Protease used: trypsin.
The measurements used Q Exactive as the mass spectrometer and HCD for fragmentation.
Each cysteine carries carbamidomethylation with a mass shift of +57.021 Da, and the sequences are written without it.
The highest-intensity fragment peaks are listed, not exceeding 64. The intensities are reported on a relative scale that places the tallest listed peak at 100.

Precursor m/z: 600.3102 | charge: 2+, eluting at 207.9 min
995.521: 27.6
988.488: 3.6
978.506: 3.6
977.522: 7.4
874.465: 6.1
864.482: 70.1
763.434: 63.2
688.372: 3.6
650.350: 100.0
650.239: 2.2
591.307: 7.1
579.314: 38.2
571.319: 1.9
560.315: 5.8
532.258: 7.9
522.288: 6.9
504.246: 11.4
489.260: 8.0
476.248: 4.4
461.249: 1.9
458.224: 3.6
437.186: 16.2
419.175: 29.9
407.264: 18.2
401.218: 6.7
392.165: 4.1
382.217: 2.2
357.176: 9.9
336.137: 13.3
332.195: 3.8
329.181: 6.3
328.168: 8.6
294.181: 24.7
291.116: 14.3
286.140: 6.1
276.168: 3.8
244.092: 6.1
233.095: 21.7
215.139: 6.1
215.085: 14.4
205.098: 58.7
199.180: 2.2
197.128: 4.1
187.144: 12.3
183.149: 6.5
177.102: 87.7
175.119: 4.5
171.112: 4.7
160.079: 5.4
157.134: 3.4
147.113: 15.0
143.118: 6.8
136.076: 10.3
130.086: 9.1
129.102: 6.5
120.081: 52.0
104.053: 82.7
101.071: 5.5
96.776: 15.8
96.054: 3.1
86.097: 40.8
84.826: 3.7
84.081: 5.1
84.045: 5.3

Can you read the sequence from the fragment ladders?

The precursor at m/z 600.3102 with charge 2+ has a neutral mass of 1198.606 Da.

y ladder, starting at 19.018 for water plus a proton, read from the C-terminus:
y1 147.113: +128.095 = K
y2 294.181: +147.068 = F
y3 407.264: +113.083 = L/I
y4 522.288: +115.024 = D
y5 579.314: +57.026 = G
y6 650.350: +71.036 = A
y7 763.434: +113.084 = L/I
y8 864.482: +101.048 = T
y9 995.521: +131.039 = M
MH+ minus the last y ion: 204.09 = a gap, perhaps F + G

b series, N-terminal end first, starting from the mass of a proton (1.007):
b2 205.098: +204.091 = a gap, perhaps F + G
b3 336.137: +131.039 = M
b4 437.186: +101.049 = T

These steps get as far as [204.091]MTLAGDLFK, leaving the gaps open. Leu and Ile weigh the same, so both are written L.

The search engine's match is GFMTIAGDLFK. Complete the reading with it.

204.091 = GF (calculated 204.090)
Whole peptide: calculated 1198.606 Da, measured 1198.606.

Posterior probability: 0.99
Identified fragments: 84.081: K-NH3 immonium, 86.097: L/I immonium, 104.053: M immonium, 120.081: F immonium, 129.102: y1-H2O, 130.086: y1-NH3, 147.113: y1, 177.102: a2, 187.144: internal TI-CO, 197.128: internal TI-H2O, 205.098: b2, 215.085: internal MT-H2O, 215.139: internal TI, 233.095: internal MT, 244.092: internal AGD, 276.168: y2-H2O, 286.140: internal GDL, 294.181: y2, 336.137: b3, 357.176: internal IAGD, 382.217: y7++, 407.264: y3, 419.175: b4-H2O, 437.186: b4, 489.260: y9-H2O++, 522.288: y4, 532.258: b5-H2O, 579.314: y5, 591.307: precursor-H2O++, 650.350: y6, 763.434: y7, 864.482: y8, 995.521: y9